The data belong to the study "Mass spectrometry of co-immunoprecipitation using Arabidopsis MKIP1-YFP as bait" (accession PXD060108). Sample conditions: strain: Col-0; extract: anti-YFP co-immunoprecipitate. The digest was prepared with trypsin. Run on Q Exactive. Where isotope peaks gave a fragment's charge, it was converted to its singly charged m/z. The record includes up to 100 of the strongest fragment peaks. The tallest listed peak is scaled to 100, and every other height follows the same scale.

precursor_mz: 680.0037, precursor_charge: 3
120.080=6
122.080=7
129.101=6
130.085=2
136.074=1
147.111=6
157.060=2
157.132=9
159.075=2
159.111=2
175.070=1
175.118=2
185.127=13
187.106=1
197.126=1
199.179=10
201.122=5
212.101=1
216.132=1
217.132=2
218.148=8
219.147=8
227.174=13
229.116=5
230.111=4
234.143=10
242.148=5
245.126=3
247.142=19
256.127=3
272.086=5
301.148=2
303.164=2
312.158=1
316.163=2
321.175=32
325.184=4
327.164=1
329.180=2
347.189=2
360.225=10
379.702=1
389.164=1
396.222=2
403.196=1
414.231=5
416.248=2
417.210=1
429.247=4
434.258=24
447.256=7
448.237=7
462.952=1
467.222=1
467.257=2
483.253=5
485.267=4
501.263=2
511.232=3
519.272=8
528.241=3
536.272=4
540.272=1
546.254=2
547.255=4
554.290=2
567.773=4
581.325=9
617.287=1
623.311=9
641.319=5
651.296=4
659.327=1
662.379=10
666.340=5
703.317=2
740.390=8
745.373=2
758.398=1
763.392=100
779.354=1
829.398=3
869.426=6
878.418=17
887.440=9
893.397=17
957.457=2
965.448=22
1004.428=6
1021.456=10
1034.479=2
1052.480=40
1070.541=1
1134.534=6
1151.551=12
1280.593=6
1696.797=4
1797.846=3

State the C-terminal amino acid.
K, that is, lysine.

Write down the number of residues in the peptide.
The peptide is 21 residues long.

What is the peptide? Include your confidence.
LAASAASSVEVSSDPFATEAK
Reliability: very strong
Not ruled out: none

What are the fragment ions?
147.111 = y1, 218.148 = y2, 347.189 = y3, 448.237 = y4, 519.272 = y5, 666.340 = y6, 763.392 = y7, 878.418 = y8, 965.448 = y9, 1052.480 = y10, 1151.551 = y11, 1280.593 = y12, 185.127 = b2, 414.231 = b5, 485.267 = b6, 659.327 = b8, 758.398 = b9, 887.440 = b10, 129.101 = y1-H2O, 130.085 = y1-NH3, 201.122 = y2-NH3, 329.180 = y3-H2O, 501.263 = y5-H2O, 1034.479 = y10-H2O, 325.184 = b4-H2O, 396.222 = b5-H2O, 467.257 = b6-H2O, 554.290 = b7-H2O, 641.319 = b8-H2O, 740.390 = b9-H2O, 869.426 = b10-H2O, 157.132 = a2, 157.060 = int. SS-H2O, 159.075 = int. AS, 159.111 = int. SV-CO, 175.070 = int. SS, 187.106 = int. SV, 212.101 = int. AAS-H2O, 217.132 = int. PF-CO, 229.116 = int. VE, 230.111 = int. AAS, 245.126 = int. PF, 301.148 = int. AASA, 316.163 = int. PFA, 389.164 = int. VSSD, 417.210 = int. PFAT, 546.254 = int. PFATE, 617.287 = int. PFATEA, 120.080 = imm(F)

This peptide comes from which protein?
Ribonuclease TUDOR 1 (TSN1, Q8VZG7), residues 259 to 279; it is shared, with other genes numbering 2.